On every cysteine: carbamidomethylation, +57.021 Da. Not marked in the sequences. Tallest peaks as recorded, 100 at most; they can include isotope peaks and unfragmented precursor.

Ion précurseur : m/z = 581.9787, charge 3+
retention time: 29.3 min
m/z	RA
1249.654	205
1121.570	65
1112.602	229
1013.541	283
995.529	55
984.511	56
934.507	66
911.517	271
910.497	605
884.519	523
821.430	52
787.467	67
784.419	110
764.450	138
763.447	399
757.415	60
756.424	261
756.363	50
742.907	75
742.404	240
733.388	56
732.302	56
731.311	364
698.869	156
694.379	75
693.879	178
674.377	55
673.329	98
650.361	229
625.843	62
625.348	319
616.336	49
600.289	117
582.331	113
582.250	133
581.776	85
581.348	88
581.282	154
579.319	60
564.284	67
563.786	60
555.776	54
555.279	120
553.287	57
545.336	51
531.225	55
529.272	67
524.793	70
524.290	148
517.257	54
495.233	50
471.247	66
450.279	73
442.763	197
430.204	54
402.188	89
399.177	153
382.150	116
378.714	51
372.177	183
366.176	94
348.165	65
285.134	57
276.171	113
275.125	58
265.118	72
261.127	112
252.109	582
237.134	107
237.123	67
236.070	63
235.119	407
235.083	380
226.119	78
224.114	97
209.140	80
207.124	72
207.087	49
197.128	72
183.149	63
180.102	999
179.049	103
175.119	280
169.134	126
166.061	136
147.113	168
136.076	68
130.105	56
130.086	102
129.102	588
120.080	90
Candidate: LM[Oxidation]PHHVEPLERLEK
Probability: 99%
Modified residues: oxidation on M2
Formula: C77H126N22O22S
Monoisotopic mass: 1742.9138 Da
Cleavages seen: 8 of 13
Source protein: Serpin H1 (SERPINH1, P50454)
Location: 270-283
Observed mass: 1742.914 Da
Fragment annotation:
129.102	y_1-H2O
130.086	y_1-NH3
130.105	y_1-H2O isotope
147.113	y_1
197.128	b_2-CH4SO
261.127	b_2
442.763	y_7 2+
495.233	b_4
545.336	y_4
625.348	y_10 2+
674.377	y_5
693.879	y_11 2+
694.379	y_11 2+ isotope
742.404	y_12 2+
742.907	y_12 2+ isotope
787.467	y_6
884.519	y_7

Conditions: Organism of origin: Homo sapiens. Sample details: clinical group: histologically normal; time: fetal; material: liver; extract: basic reversed-phase peptide fractionation; method: basic reversed-phase fractionation, LTQ Orbitrap Elite; fraction: 14. The fragments were produced by HCD.